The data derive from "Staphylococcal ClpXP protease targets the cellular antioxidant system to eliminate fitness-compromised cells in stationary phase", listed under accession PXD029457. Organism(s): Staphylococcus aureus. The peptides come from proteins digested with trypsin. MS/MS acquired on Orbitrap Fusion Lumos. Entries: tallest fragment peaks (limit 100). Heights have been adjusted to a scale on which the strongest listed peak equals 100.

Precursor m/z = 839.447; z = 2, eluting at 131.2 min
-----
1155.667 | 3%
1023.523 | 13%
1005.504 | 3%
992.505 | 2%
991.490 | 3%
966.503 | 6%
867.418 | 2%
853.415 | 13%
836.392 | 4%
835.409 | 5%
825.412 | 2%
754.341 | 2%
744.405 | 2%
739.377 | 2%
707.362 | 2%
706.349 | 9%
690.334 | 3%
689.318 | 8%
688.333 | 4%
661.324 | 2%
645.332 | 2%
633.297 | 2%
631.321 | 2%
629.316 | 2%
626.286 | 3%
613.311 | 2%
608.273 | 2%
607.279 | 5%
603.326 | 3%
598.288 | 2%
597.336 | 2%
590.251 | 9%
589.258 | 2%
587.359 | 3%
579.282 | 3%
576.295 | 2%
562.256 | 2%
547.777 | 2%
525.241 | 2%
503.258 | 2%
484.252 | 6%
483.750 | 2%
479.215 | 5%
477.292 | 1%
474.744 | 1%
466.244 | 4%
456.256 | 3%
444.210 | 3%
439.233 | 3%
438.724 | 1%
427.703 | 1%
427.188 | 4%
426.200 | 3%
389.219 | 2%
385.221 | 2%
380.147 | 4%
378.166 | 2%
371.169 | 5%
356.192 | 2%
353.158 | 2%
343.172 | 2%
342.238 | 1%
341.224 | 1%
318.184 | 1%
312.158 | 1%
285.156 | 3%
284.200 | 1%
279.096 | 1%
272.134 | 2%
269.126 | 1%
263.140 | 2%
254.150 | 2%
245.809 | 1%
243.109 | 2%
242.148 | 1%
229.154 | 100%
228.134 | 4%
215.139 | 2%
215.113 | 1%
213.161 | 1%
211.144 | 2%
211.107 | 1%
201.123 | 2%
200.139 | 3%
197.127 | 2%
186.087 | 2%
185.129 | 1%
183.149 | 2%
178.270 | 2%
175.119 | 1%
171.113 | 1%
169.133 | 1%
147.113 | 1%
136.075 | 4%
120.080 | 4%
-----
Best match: QVTDYVFIGAGGGAIPL, 0.99
Elemental formula: C78H120N18O23
Theoretical neutral mass: 1676.8774 Da
Explained intensity: 66%
Backbone bonds with an ion: 9 of 16
Source protein: Probable malate:quinone oxidoreductase 2 (mqo2, P65424)
Residues: 235-251
Species: Staphylococcus aureus
Neutral mass: 1676.879 Da
Specificity: one end was not made by the enzyme
Order not shown by the fragments: Q1-V2, T3-D4, A10-A14, P16-L17
Annotated peaks: 229.154 = y_2, 853.415 = b_7, 1023.523 = b_9, 590.251 = b_5-NH3, 706.349 = b_6, 689.318 = b_6-NH3, 966.503 = b_8, 607.279 = b_5, 479.215 = internal VTDY, 835.409 = b_7-H2O, 427.188 = b_4-NH3, 228.134 = b_2, 688.333 = b_6-H2O, 136.075 = immonium Y, 380.147 = internal TDY, 120.080 = immonium F, 836.392 = b_7-NH3, 1005.504 = b_9-H2O, 444.210 = b_4, 426.200 = b_4-H2O, 200.139 = a_2, 579.282 = a_5, 389.219 = internal FIGA, 589.258 = b_5-H2O, 525.241 = internal DYVF, 263.140 = internal YV, 201.123 = internal VT, 243.109 = internal GAGG, 378.166 = internal DYV, 211.144 = y_2-H2O, 186.087 = internal GAG, 342.238 = y_3, 318.184 = internal FIG, 312.158 = b_3-NH3, 171.113 = internal IG, 185.129 = internal AI, 211.107 = b_2-NH3